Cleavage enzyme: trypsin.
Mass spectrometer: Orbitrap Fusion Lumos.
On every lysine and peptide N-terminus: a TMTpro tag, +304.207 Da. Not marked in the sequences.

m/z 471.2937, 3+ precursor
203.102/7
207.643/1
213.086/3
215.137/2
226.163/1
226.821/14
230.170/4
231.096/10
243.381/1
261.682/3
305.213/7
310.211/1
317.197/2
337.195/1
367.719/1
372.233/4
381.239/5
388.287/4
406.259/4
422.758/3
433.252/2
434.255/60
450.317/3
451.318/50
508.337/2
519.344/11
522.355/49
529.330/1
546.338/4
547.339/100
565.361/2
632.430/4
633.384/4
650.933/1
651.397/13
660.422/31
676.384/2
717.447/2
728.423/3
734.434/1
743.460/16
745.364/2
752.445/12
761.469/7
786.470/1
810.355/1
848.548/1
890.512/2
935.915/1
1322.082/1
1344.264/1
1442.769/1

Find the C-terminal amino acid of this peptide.
It is lysine (K).

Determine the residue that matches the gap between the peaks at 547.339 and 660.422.
The peaks are 113.083 apart, matching leucine or isoleucine (L/I) with residue mass 113.084.

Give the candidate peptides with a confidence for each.
1. EIITEAK (0.99)

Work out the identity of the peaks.
547.339 (b2), 434.255 (b1), 451.318 (y1), 522.355 (y2), 660.422 (b3), 743.460 (b4-H2O), 651.397 (y3), 752.445 (y4), 519.344 (a2), 231.096 (internal-TE), 761.469 (b4), 305.213 (intact tag), 203.102 (internal-TE-CO), 633.384 (y3-H2O), 406.259 (a1), 632.430 (a3), 213.086 (internal-TE-H2O), 261.682 (y2++), 890.512 (b5), 215.137 (internal-IT), 317.197 (y3-H2O++), 734.434 (y4-H2O), 529.330 (b2-H2O), 367.719 (y4-H2O++), 226.163 (y1++)